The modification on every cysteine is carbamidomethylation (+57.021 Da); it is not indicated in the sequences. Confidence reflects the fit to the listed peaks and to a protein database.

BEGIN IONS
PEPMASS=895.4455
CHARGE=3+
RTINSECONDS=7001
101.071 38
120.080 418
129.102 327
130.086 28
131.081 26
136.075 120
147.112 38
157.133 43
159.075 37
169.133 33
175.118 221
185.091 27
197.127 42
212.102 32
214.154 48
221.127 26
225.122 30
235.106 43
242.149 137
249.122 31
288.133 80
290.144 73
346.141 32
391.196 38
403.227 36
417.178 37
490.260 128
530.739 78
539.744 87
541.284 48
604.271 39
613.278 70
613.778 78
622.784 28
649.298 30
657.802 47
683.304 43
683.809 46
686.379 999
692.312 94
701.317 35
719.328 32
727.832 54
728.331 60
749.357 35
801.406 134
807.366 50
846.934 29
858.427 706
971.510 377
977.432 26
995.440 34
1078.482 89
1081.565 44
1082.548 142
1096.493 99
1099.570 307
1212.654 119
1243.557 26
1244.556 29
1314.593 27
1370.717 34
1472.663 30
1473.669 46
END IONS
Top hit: DFKPM(ox)TASTTFASAIQIGDPVSIDR (99%)
Modified residues: oxidation on M5
Share of listed intensity explained: 83%
Cleavages seen: 17 of 24
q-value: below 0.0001
Measured neutral mass: 2683.315 Da
Stretches of unproven order: D1-K3, P4-A7, S8-T9, P20-V21
Annotation: [(101.071, "imm Q"), (120.080, "imm F"), (131.081, "int. AS-CO"), (159.075, "int. AS"), (169.133, "int. PV-CO"), (175.118, "y1"), (197.127, "int. PV"), (214.154, "int. IQ-CO"), (221.127, "int. TF-CO"), (235.106, "a2"), (242.149, "int. IQ"), (249.122, "int. TF"), (290.144, "y2"), (346.141, "int. PM(ox)T"), (391.196, "b3"), (403.227, "y3"), (417.178, "int. PM(ox)TA"), (490.260, "y4"), (539.744, "b10-H2O++"), (541.284, "y10-H2O++"), (613.278, "b11-H2O++"), (613.778, "b11-H2O++ M+1"), (657.802, "b12++"), (686.379, "y6"), (692.312, "b13-H2O++"), (701.317, "b13++"), (727.832, "b14-H2O++"), (728.331, "b14-H2O++ M+1"), (801.406, "y7"), (807.366, "b7"), (858.427, "y8"), (971.510, "y9"), (977.432, "b9-H2O"), (995.440, "b9"), (1078.482, "b10-H2O"), (1081.565, "y10-H2O"), (1082.548, "y10-NH3"), (1096.493, "b10"), (1099.570, "y10"), (1212.654, "y11"), (1243.557, "b11"), (1244.556, "b11 M+1"), (1314.593, "b12"), (1370.717, "y13"), (1472.663, "b14"), (1473.669, "b14 M+1")]

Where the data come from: Conditions of this sample: organism: Arabidopsis thaliana; strain: Col-0; material: purified chloroplasts from rosette leaves; time: about 9 weeks after sowing; medium: potting mix, short day (10 h light); extract: PreOmics iST lysis, S-trap tryptic digest. Proteins were proteolysed with trypsin. Acquisition: HCD on Q Exactive HF.